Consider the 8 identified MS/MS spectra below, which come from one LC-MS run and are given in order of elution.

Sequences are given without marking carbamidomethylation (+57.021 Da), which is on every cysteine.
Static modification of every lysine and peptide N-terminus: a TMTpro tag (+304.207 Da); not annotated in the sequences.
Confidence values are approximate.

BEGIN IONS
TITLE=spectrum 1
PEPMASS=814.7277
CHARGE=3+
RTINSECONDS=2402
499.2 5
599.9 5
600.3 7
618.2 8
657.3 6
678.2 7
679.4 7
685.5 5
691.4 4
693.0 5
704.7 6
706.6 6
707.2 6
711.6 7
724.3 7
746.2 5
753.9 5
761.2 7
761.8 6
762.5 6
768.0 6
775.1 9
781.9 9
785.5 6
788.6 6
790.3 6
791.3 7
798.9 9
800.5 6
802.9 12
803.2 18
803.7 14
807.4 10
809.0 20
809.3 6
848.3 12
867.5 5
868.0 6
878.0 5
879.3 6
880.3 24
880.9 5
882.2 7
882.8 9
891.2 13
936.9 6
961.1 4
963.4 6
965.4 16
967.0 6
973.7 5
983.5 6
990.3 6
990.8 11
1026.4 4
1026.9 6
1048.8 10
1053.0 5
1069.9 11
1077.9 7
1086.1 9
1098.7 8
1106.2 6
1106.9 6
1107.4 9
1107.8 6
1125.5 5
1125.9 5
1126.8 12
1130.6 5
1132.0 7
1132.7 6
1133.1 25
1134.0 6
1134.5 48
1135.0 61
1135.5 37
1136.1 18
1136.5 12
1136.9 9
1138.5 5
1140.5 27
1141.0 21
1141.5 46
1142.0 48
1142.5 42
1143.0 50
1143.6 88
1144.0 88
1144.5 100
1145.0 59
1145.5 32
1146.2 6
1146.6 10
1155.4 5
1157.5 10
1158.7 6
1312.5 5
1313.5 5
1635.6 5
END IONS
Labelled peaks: 599.9 (y8++), 1312.5 (y9), 882.8 (y12++), 990.8 (y14++), 807.4 (b5), 1130.6 (b7), 1048.8 (b13++), 1135.0 (b15++), 809.0 (parent-H2O+++)
Likeliest peptide: SASQECYNSMNSKGDR (probable)

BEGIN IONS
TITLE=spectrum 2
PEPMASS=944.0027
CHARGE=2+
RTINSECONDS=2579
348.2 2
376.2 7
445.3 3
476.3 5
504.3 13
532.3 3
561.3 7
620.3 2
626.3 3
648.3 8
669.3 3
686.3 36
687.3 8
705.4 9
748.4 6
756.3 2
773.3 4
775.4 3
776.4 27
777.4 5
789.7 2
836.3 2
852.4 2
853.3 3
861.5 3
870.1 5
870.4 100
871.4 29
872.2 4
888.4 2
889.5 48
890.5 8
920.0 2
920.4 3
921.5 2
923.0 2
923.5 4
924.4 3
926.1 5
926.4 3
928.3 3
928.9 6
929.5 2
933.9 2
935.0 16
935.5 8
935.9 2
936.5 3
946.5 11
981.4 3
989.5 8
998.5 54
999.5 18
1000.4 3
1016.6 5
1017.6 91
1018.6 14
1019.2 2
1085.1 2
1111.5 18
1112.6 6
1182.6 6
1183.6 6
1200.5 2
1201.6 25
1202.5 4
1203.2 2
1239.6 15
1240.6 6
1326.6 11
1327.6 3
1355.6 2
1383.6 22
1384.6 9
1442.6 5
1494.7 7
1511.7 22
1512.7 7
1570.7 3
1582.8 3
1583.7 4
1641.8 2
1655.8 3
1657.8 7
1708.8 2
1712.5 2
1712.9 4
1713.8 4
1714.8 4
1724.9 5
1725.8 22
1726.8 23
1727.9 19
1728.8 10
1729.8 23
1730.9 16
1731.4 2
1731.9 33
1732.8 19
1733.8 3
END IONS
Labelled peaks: 445.3 (y5), 532.3 (y6), 686.3 (y8), 773.3 (y9), 870.4 (y10), 998.5 (y12), 1111.5 (y13), 1182.6 (y14), 1239.6 (y15), 1326.6 (y16), 1383.6 (y17), 1511.7 (y18), 376.2 (b1), 504.3 (b2), 561.3 (b3), 648.3 (b4), 705.4 (b5), 776.4 (b6), 889.5 (b7), 946.5 (b8), 1017.6 (b9), 1201.6 (b11), 1355.6 (b13), 1442.6 (b14), 1570.7 (b16), 1641.8 (b17), 1712.9 (b18), 669.3 (y8-NH3), 852.4 (y10-H2O), 853.3 (y10-NH3), 923.5 (y11-H2O), 981.4 (y12-NH3), 1494.7 (y18-NH3), 348.2 (a1), 476.3 (a2), 748.4 (a6), 861.5 (a7), 935.0 (parent-H2O++), 777.4 (b6 13C), 890.5 (b7 13C), 1018.6 (b9 13C), 1112.6 (y13 13C), 1202.5 (b11 13C), 1240.6 (y15 13C), 1327.6 (y16 13C), 1384.6 (y17 13C), 1512.7 (y18 13C), 1713.8 (b18 13C)
Likeliest peptide: AQGSGALGAPSPGSGAAAR (confident)

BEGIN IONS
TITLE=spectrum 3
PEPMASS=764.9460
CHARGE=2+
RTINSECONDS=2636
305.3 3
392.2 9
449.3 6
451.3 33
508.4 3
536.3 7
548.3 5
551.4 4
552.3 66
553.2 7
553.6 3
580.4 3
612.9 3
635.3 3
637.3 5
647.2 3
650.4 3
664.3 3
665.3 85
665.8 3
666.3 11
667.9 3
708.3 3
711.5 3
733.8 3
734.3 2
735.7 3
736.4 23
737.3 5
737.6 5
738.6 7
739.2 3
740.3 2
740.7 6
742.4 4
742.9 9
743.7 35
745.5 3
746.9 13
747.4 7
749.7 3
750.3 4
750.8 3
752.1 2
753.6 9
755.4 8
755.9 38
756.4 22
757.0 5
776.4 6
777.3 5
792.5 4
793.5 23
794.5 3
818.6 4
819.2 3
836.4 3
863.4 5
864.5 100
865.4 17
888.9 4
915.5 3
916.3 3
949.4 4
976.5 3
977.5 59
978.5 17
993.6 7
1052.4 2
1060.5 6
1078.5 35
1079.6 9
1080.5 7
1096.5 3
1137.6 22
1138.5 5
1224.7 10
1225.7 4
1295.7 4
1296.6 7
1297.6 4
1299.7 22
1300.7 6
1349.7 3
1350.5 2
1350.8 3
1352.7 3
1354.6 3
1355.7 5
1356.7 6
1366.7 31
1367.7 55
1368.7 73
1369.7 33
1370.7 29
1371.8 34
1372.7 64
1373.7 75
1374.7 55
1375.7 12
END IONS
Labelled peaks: 451.3 (y1), 552.3 (y2), 793.5 (y4), 864.5 (y5), 993.6 (y6), 1137.6 (y8), 392.2 (b1), 449.3 (b2), 536.3 (b3), 665.3 (b4), 736.4 (b5), 977.5 (b7), 1078.5 (b8), 976.5 (y6-NH3), 647.2 (b4-H2O), 1060.5 (b8-H2O), 508.4 (a3), 637.3 (a4), 836.4 (a6), 755.9 (parent-H2O++), 553.2 (y2 13C), 737.3 (b5 13C), 794.5 (y4 13C), 865.4 (y5 13C), 978.5 (b7 13C), 1079.6 (b8 13C), 1138.5 (y8 13C)
Likeliest peptide: SGSEAQITK (confident)

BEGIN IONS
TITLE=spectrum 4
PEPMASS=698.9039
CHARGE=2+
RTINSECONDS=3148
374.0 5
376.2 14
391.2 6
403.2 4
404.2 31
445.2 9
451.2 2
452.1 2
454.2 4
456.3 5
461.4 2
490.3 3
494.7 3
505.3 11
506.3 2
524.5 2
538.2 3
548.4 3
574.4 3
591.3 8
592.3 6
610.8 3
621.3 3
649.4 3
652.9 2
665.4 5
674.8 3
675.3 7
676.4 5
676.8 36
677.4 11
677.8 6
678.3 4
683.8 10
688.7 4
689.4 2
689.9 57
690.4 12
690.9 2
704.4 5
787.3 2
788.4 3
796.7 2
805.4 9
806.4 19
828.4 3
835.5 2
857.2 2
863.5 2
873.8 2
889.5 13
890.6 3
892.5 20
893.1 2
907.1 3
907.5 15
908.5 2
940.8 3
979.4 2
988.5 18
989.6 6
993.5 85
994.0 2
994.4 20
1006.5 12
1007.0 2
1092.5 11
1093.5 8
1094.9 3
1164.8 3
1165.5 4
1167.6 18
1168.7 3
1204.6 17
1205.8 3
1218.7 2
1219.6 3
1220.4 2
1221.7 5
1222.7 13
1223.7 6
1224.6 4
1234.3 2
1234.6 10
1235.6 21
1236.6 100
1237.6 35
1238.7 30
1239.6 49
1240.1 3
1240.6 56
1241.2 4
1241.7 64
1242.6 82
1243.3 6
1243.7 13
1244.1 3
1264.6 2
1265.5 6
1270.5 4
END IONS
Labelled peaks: 391.2 (y3), 490.3 (y4), 591.3 (y5), 704.4 (y6), 805.4 (y7), 892.5 (y8), 993.5 (y9), 404.2 (b1), 505.3 (b2), 806.4 (b5), 907.5 (b6), 1006.5 (b7), 1222.7 (b9), 675.3 (b4-H2O), 889.5 (b6-H2O), 988.5 (b7-H2O), 1204.6 (b9-H2O), 376.2 (a1), 665.4 (a4), 689.9 (parent-H2O++), 506.3 (b2 13C), 890.6 (b6-H2O 13C), 908.5 (b6 13C), 989.6 (b7-H2O 13C), 1205.8 (b9-H2O 13C), 1223.7 (b9 13C)
Likeliest peptide: VTSTLTVSER (confident)

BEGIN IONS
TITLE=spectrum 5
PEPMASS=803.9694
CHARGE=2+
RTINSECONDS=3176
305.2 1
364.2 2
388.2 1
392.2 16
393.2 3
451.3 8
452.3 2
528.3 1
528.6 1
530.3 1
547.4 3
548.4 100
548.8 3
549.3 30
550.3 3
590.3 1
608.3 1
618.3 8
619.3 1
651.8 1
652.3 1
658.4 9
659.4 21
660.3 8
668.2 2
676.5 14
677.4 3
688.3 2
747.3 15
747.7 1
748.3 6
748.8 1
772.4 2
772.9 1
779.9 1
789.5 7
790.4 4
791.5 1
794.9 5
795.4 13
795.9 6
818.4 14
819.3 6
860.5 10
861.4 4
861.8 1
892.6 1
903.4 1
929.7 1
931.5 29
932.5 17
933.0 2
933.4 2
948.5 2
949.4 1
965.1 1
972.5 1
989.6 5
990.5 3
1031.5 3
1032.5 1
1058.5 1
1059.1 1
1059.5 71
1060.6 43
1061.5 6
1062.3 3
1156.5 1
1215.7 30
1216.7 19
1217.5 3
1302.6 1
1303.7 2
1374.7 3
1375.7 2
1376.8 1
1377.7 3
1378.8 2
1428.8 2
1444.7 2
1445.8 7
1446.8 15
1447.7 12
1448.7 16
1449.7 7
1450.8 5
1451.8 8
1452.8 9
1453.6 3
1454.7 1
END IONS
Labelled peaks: 451.3 (y1), 548.4 (y2), 676.5 (y3), 789.5 (y4), 860.5 (y5), 989.6 (y6), 1215.7 (y8), 392.2 (b1), 618.3 (b3), 747.3 (b4), 818.4 (b5), 931.5 (b6), 1059.5 (b7), 658.4 (y3-H2O), 659.4 (y3-NH3), 364.2 (a1), 1031.5 (a7), 794.9 (parent-H2O++), 393.2 (b1 13C), 452.3 (y1 13C), 619.3 (b3 13C), 660.3 (y3-NH3 13C), 677.4 (y3 13C), 819.3 (b5 13C), 861.4 (y5 13C), 932.5 (b6 13C), 990.5 (y6 13C), 1060.6 (b7 13C), 1216.7 (y8 13C)
Likeliest peptide: SPEEAIQPK (confident)

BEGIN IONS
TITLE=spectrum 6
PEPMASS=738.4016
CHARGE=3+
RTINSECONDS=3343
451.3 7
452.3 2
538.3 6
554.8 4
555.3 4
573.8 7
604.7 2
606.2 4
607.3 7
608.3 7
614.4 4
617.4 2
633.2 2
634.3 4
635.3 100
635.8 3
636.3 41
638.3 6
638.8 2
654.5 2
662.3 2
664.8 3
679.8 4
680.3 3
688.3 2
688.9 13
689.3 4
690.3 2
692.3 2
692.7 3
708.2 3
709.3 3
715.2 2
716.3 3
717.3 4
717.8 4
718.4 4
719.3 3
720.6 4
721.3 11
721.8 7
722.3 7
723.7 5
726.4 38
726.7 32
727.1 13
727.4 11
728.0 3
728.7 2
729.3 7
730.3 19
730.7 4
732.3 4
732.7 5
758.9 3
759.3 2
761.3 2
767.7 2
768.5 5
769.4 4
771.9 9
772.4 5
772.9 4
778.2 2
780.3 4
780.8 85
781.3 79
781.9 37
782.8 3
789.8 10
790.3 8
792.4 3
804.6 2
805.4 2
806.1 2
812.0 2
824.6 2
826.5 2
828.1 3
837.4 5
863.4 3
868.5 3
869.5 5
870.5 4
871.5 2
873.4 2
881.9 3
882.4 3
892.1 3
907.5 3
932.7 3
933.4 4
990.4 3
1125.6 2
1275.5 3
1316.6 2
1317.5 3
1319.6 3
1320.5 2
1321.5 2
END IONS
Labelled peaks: 451.3 (y1), 538.3 (y2), 837.4 (y5), 990.4 (b8), 1275.5 (b11), 688.9 (b12++), 730.3 (b13-H2O++), 635.3 (y3 or b4), 780.8 (b14-H2O++ or y13-H2O++), 789.8 (y13++ or b14++), 452.3 (y1 13C)
Likeliest peptide: ADGSAVNAGVETTTPSK (probable)

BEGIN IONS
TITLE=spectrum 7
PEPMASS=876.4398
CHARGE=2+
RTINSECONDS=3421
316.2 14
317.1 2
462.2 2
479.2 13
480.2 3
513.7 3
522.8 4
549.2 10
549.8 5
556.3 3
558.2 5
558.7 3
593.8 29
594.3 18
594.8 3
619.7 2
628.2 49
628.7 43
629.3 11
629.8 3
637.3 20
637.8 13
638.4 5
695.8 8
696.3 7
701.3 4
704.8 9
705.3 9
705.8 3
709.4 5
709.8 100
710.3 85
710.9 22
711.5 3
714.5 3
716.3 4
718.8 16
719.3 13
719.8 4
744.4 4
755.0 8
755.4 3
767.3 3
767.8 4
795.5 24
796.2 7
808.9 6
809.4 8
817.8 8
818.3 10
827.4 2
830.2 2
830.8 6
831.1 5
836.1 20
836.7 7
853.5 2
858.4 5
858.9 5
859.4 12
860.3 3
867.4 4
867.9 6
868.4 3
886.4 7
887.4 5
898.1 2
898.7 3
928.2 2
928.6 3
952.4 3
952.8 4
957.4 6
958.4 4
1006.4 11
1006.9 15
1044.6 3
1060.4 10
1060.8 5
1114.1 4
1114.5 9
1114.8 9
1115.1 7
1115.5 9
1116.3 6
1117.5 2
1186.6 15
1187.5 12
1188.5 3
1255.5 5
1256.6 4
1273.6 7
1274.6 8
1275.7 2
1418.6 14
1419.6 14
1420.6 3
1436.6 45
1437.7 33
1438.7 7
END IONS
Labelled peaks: 316.2 (y3), 479.2 (y4), 637.3 (y6), 795.5 (y8), 556.3 (b2), 716.3 (b3), 886.4 (b5), 957.4 (b6), 1044.6 (b7), 1115.5 (b8), 1186.6 (b9), 593.8 (b9++), 1273.6 (b10), 1436.6 (b11), 718.8 (b11++), 1255.5 (b10-H2O), 628.2 (b10-H2O++), 1418.6 (b11-H2O), 1419.6 (b11-NH3), 709.8 (b11-H2O++), 858.4 (a5), 549.2 (y5-NH3 or b8-H2O++), 480.2 (y4 13C), 887.4 (b5 13C), 958.4 (b6 13C), 1116.3 (b8 13C), 1187.5 (b9 13C), 1420.6 (b11-NH3 13C), 1437.7 (b11 13C)
Likeliest peptide: NHCGIASAASYPTV (confident)

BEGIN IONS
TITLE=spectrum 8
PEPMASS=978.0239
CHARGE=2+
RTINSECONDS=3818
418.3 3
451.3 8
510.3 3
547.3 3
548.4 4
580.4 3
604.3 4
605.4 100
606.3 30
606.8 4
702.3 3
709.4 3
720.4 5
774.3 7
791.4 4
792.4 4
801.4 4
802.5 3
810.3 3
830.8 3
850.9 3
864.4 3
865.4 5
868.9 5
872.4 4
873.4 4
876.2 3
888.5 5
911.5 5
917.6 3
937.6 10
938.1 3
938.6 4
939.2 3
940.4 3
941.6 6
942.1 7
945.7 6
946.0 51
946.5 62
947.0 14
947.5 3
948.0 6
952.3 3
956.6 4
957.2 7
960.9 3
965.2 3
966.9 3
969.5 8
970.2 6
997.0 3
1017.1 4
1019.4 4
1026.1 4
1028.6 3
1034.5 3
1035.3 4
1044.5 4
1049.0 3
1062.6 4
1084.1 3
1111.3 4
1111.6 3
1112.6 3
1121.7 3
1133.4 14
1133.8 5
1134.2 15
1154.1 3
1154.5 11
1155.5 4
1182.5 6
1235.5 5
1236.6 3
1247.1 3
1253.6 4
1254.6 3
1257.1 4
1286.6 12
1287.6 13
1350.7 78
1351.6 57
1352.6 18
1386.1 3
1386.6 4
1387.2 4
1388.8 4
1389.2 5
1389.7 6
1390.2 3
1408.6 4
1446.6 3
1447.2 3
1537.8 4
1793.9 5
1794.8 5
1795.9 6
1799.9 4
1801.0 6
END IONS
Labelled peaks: 451.3 (y1), 605.4 (y3), 720.4 (y4), 791.4 (y5), 1408.6 (y10), 1537.8 (y11), 418.3 (b1), 547.3 (b2), 888.5 (b5), 1235.5 (b8), 1350.7 (b9), 702.3 (y4-H2O), 606.3 (y3 13C), 1236.6 (b8 13C), 1351.6 (b9 13C)
Likeliest peptide: IENLNM(ox)EADPGK (confident)

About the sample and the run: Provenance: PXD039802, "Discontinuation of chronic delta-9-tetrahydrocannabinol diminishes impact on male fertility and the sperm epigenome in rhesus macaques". The sample material stems from Macaca mulatta. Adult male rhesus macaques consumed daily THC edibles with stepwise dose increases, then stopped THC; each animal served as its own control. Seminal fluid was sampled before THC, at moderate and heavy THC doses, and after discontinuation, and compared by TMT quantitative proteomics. Seminal fluid proteins digested on S-Trap micro with trypsin, labelled with TMTpro 18-plex in two plexes with pooled references; 2D reversed-phase fractionation (20 fractions), 140-min LC, Orbitrap Fusion SPS-MS3. Sample details: run type: fraction series; material: seminal fluid; mixed conditions: pre-THC, moderate THC, heavy THC and post-discontinuation samples plus pooled reference. Enzyme used for proteolysis: trypsin. Which instrument? Orbitrap Fusion. Fragment masses are of low resolution, good to about 0.5 m/z.